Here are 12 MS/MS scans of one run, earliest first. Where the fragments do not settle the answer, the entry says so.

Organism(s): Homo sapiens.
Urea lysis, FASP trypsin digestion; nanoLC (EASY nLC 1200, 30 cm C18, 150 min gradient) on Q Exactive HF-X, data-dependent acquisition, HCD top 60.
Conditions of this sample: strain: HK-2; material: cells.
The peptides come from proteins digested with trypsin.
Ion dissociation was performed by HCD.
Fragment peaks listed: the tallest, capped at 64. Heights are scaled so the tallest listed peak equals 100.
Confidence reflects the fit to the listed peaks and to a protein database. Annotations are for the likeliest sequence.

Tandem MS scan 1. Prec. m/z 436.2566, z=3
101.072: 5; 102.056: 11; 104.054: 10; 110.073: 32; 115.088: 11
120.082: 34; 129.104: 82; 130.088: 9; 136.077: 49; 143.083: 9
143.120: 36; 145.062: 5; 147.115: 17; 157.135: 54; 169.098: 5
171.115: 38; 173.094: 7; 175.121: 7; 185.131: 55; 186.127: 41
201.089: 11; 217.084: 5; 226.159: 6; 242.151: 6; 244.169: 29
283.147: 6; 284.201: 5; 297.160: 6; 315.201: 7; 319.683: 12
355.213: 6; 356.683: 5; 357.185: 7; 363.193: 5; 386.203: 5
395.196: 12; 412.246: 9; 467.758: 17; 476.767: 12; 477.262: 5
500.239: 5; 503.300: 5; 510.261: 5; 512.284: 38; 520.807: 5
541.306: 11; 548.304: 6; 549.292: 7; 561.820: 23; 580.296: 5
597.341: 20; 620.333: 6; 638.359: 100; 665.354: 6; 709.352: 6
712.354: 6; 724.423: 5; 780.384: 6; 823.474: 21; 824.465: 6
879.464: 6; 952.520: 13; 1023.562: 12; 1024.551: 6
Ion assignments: 102.056 imm(E), 129.104 y1-18, 130.088 y1-17, 143.120 int(AV-28), 147.115 y1, 157.135 a2, 169.098 int(AP), 171.115 int(AV), 173.094 int(AE-28), 185.131 b2, 186.127 int(GK), 201.089 int(AE), 226.159 y2-18, 242.151 int(AVA), 244.169 y2, 284.201 b3, 319.683 y6^2+, 395.196 int(PPEA), 412.246 y8^2+, 467.758 y9-18^2+, 476.767 y9^2+, 512.284 y10^2+, 541.306 b6, 561.820 y11^2+, 597.341 y12^2+, 638.359 y6, 823.474 y8, 952.520 y9, 1023.562 y10
Candidates, best first:
* LAVAEGKPPEAPK (confidence 0.99)
Monoisotopic mass: 1305.7293 Da
Matched intensity: 70%
Measured neutral mass: 1305.748 Da

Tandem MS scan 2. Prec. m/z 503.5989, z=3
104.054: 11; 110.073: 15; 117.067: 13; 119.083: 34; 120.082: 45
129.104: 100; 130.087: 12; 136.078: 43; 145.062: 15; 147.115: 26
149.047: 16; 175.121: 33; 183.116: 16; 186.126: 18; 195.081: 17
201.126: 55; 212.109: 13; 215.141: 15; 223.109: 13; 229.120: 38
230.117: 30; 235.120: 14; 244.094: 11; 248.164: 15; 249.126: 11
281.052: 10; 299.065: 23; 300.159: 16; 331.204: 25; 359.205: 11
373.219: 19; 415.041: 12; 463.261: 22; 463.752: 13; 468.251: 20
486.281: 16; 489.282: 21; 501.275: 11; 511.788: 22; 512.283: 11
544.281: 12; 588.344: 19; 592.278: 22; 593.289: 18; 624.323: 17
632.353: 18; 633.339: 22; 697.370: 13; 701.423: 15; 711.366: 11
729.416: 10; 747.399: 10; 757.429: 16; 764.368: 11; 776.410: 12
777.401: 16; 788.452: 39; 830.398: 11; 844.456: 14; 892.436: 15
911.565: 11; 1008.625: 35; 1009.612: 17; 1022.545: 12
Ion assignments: 110.073 imm(H), 117.067 a2, 145.062 b2, 175.121 y1, 463.261 y8^2+, 511.788 y9^2+, 624.323 y11-18^2+, 632.353 y5, 633.339 y11^2+, 711.366 y13^2+, 788.452 y7, 1022.545 y9
Candidates, best first:
* SGVENPHGVWAVTR (confidence 0.99)
Monoisotopic mass: 1507.7532 Da
Matched intensity: 19%
Measured neutral mass: 1507.775 Da

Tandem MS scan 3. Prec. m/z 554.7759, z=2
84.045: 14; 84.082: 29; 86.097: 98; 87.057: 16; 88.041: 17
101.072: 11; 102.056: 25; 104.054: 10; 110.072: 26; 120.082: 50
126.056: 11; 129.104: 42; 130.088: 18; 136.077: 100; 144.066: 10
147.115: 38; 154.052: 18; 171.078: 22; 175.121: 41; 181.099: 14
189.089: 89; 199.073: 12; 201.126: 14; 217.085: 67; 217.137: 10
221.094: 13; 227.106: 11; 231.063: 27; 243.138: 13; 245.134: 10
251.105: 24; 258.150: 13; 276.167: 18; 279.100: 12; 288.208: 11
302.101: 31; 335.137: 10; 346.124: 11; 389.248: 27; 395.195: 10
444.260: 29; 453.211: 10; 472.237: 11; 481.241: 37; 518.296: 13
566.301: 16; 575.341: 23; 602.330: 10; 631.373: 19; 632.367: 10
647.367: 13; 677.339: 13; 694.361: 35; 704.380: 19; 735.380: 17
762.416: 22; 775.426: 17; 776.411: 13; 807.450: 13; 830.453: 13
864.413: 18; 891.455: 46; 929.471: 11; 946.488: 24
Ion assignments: 84.045 imm(Q-17), 86.097 imm(L/I), 88.041 a1, 101.072 imm(Q), 136.077 imm(Y), 175.121 y1, 231.063 b2, 302.101 b3, 453.211 y3, 566.301 y4, 677.339 y5-17, 694.361 y5, 807.450 y6
Candidates, best first:
* DDAIQLYDR (confidence 0.90)
Monoisotopic mass: 1107.5197 Da
Matched intensity: 29%
Measured neutral mass: 1107.537 Da

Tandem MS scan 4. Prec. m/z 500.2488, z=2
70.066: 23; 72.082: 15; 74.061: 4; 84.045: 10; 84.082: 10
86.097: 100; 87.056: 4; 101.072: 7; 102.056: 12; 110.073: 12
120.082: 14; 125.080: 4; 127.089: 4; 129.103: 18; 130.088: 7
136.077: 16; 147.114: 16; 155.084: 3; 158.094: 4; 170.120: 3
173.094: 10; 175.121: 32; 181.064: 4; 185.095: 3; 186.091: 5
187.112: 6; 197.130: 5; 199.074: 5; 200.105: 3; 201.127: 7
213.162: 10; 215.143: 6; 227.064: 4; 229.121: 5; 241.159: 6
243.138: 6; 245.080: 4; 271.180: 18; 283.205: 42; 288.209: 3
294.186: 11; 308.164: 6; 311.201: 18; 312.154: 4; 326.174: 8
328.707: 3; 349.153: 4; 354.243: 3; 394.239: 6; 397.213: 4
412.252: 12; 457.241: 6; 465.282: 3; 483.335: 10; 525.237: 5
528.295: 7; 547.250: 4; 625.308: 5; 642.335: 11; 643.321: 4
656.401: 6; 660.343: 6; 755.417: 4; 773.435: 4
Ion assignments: 84.045 imm(E-18), 84.082 imm(K-17), 86.097 imm(L/I), 87.056 imm(N), 102.056 a1, 120.082 imm(F), 129.103 y1-18, 130.088 y1-17, 136.077 imm(Y), 147.114 y1, 227.064 b2-18, 245.080 b2, 294.186 y2, 349.153 int(NAY), 457.241 y3, 525.237 b5-18, 528.295 y4, 625.308 y5-17, 642.335 y5, 755.417 y6
Candidates, best first:
* EDINAYFK (confidence 0.85)
Monoisotopic mass: 998.4709 Da
Matched intensity: 43%
Measured neutral mass: 998.483 Da

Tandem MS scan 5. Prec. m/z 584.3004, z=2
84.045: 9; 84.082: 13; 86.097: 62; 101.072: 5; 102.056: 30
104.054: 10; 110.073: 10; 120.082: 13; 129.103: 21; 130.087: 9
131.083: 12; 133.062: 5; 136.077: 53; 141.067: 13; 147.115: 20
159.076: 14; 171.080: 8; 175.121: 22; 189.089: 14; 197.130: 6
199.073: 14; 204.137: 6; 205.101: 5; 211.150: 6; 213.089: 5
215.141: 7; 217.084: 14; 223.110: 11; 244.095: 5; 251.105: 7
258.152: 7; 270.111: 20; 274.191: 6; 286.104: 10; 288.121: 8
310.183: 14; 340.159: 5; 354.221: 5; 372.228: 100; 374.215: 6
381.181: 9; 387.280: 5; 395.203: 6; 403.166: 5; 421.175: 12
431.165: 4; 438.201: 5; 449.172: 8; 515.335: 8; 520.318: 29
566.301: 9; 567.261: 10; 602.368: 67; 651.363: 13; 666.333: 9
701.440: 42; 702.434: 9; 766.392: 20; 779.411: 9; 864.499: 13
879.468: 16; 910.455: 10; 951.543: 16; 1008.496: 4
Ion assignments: 86.097 imm(L/I), 104.054 imm(M), 136.077 imm(Y), 175.121 y1, 258.152 b3, 395.203 y3, 567.261 y5, 666.333 y6, 779.411 y7, 910.455 y8
Candidates, best first:
* SGIMLVGDGYR (confidence 0.80)
* SAEIYPIMDK at M+1 (confidence 0.05)
The fragments do not clearly separate these candidates.
Measured neutral mass: 1166.586 Da

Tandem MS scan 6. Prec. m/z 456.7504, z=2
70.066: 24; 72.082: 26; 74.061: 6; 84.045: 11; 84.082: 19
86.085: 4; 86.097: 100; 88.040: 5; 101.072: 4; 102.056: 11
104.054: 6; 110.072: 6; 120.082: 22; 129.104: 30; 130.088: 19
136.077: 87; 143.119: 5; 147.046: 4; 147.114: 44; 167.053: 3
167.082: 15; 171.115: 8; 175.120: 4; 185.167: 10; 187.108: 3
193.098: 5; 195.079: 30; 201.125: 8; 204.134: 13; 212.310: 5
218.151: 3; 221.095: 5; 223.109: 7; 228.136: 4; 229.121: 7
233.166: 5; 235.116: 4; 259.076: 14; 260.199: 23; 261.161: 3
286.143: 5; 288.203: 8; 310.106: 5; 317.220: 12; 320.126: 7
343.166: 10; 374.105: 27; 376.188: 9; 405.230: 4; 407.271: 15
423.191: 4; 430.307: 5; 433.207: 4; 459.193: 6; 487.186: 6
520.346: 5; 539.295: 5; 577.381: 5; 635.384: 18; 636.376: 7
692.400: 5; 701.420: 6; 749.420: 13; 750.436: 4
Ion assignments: 84.082 imm(K-17), 86.097 imm(L/I), 88.040 imm(D), 120.082 imm(F), 129.104 y1-18, 130.088 y1-17, 136.077 imm(Y), 143.119 int(LG-28), 147.114 y1, 171.115 int(LG), 187.108 y2-17, 193.098 a2, 204.134 y2, 221.095 b2, 233.166 int(FL-28), 261.161 int(FL), 317.220 y3, 320.126 int(GDF), 376.188 int(DFL), 430.307 y4, 577.381 y5, 692.400 y6, 749.420 y7
Candidates, best first:
* YGDFLLGK (confidence 0.99)
Monoisotopic mass: 911.4753 Da
Matched intensity: 53%
Measured neutral mass: 911.486 Da

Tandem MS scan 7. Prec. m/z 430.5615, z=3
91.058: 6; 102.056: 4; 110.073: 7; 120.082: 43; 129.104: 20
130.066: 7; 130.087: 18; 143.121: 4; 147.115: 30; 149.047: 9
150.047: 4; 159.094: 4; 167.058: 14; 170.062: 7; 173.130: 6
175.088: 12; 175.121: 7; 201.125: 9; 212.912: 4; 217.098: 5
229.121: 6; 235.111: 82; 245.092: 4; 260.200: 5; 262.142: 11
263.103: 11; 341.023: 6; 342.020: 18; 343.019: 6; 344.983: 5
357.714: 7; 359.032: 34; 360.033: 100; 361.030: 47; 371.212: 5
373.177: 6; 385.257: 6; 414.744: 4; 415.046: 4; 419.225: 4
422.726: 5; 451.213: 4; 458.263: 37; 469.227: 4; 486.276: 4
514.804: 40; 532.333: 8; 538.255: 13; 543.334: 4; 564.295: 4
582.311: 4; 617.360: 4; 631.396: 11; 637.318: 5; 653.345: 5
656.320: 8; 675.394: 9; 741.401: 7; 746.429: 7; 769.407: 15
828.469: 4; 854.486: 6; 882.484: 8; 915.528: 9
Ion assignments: 102.056 imm(E), 110.073 imm(H), 120.082 imm(F), 129.104 y1-18, 130.087 y1-17, 147.115 y1, 235.111 b4^2+, 262.142 y2, 373.177 y3-18, 451.213 b4-18, 469.227 b4, 538.255 y4, 564.295 b5-18, 582.311 b5, 637.318 y5, 653.345 b6
Candidates, best first:
* HPFSLAVFEDK (confidence 0.99)
Monoisotopic mass: 1288.6452 Da
Matched intensity: 32%
Measured neutral mass: 1288.663 Da

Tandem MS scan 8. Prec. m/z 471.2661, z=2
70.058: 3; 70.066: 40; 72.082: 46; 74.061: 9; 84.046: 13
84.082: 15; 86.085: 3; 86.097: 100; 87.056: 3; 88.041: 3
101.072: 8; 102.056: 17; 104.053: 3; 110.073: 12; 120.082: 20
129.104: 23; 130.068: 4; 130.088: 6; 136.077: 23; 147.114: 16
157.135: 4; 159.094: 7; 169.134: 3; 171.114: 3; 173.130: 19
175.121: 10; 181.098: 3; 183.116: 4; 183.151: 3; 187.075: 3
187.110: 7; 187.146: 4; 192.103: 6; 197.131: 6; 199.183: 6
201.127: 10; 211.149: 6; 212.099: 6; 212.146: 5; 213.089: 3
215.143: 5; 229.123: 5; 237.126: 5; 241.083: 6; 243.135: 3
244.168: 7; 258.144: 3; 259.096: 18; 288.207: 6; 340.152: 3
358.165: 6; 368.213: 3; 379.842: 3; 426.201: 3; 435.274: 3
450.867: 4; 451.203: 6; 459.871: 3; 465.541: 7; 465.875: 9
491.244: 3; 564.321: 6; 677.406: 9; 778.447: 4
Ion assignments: 74.061 imm(T), 84.046 imm(E-18), 86.097 imm(L/I), 102.056 imm(E), 120.082 imm(F), 136.077 imm(Y), 175.121 y1, 237.126 a2, 288.207 y2, 435.274 y3, 564.321 y4, 677.406 y5, 778.447 y6
Candidates, best first:
* YTIEFLR (confidence 0.90)
Monoisotopic mass: 940.5018 Da
Matched intensity: 36%
Measured neutral mass: 940.518 Da

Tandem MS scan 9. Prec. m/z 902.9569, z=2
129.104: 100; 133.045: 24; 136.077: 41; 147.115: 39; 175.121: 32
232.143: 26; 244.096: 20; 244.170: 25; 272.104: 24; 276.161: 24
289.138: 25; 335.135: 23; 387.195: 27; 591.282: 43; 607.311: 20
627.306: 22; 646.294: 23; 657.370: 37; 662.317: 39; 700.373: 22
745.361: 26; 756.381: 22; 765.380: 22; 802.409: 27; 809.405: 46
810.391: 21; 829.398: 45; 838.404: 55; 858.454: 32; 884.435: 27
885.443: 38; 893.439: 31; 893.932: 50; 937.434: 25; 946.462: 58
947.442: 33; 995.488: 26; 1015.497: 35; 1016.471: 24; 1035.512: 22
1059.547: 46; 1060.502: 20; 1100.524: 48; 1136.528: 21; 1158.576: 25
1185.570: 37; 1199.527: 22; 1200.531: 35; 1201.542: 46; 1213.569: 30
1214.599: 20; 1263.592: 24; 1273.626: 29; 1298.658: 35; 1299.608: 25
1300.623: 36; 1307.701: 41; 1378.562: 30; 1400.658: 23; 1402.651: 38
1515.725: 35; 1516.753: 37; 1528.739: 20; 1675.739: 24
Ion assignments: 129.104 y1-18, 133.045 imm(C(cam)), 147.115 y1, 272.104 b2-17, 276.161 y2, 289.138 b2, 387.195 y3-18, 591.282 y4, 607.311 b10^2+, 646.294 b5, 662.317 y5, 745.361 b6, 809.405 y6, 829.398 b13^2+, 838.404 y13^2+, 858.454 b7, 893.439 parent-18^2+, 893.932 parent-17^2+, 946.462 y7, 995.488 b8, 1059.547 y8, 1158.576 y9, 1273.626 y10, 1402.651 y11, 1515.725 y12, 1528.739 b12
Candidates, best first:
* KC(cam)IEDVIHFAWEEK at M+1 (confidence 0.99)
Monoisotopic mass: 1802.8662 Da
Matched intensity: 46%
Measured neutral mass: 1803.899 Da (M+1 peak)

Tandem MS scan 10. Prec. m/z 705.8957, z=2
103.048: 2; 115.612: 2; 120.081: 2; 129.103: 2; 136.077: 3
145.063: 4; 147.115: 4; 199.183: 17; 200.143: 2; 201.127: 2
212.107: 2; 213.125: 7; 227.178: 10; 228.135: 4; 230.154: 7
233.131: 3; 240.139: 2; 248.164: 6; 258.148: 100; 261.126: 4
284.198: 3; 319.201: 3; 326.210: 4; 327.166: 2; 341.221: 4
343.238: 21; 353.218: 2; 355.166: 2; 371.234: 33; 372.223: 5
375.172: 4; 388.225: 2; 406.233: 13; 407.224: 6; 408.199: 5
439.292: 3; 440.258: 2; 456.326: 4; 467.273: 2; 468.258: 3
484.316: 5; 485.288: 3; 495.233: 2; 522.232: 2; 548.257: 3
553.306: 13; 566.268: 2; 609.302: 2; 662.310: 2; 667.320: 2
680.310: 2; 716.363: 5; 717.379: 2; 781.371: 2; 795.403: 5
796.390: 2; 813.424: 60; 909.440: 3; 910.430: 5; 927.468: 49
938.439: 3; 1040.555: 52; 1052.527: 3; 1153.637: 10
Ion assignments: 129.103 y1-18, 147.115 y1, 199.183 int(LL-28), 201.127 int(SL), 227.178 int(LL), 230.154 a3, 240.139 b3-18, 248.164 y2, 258.148 b3, 284.198 int(LLG), 319.201 y3, 326.210 b7-18^2+, 343.238 a4, 353.218 b4-18, 371.234 b4, 388.225 y4-98, 456.326 a5, 484.316 b5, 910.430 y9-17, 927.468 y9, 1040.555 y10, 1153.637 y11
Candidates, best first:
* VASLLGKKGAS(ph)ATK (confidence 0.30)
Measured neutral mass: 1409.777 Da

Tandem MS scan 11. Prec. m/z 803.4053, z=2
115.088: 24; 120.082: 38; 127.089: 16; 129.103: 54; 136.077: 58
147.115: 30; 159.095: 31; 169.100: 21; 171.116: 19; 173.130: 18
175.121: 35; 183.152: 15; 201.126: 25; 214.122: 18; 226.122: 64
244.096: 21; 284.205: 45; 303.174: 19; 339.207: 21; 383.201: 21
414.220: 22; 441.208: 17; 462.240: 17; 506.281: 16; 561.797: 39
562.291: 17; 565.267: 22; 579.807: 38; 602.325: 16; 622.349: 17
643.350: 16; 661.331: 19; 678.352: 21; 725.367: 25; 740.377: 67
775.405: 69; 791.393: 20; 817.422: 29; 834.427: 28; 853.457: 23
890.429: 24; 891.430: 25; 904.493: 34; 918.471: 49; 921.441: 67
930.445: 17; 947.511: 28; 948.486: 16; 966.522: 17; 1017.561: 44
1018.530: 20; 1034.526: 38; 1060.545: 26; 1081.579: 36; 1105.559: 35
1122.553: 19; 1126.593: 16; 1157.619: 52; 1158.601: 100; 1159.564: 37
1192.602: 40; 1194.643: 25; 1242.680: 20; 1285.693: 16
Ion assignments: 171.116 b2, 175.121 y1, 565.267 y4, 661.331 y5-17, 678.352 y5, 921.441 y7, 1034.526 y8, 1105.559 y9, 1192.602 y10
Candidates, best first:
* IGDQSAINELMQMR (confidence 0.90)
Monoisotopic mass: 1604.7651 Da
Matched intensity: 15%
Measured neutral mass: 1604.796 Da

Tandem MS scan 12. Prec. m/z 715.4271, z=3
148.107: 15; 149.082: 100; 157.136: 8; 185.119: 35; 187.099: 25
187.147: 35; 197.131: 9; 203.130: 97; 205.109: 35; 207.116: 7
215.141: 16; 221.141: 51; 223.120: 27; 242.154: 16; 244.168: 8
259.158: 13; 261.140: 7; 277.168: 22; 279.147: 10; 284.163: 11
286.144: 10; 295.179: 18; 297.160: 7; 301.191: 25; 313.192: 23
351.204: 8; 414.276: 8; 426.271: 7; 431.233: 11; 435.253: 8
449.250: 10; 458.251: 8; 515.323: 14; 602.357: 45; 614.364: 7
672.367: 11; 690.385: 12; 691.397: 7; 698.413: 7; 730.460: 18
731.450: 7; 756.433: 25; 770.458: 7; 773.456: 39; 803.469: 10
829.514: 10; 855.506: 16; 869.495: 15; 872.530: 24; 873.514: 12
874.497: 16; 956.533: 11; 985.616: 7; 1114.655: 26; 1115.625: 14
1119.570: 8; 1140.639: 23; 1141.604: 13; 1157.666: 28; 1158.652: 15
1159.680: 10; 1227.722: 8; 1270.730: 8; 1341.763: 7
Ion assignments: 187.147 a2, 197.131 b2-18, 215.141 b2, 242.154 int(IGA), 244.168 y2, 284.163 b3-18, 286.144 int(IGD), 301.191 y3, 313.192 int(GAIA), 414.276 y4, 431.233 b4-18, 449.250 b4, 515.323 y5, 602.357 y6, 672.367 b7-18, 690.385 b7, 756.433 y7-17, 773.456 y7, 803.469 b8, 855.506 y8-17, 872.530 y8, 985.616 y9, 1140.639 y11-17, 1157.666 y11, 1270.730 y12
Candidates, best first:
* LTSFIGAIAIGDLVK(carb)STLGPK (confidence 0.90)
Monoisotopic mass: 2143.2253 Da
Matched intensity: 38%
Measured neutral mass: 2143.259 Da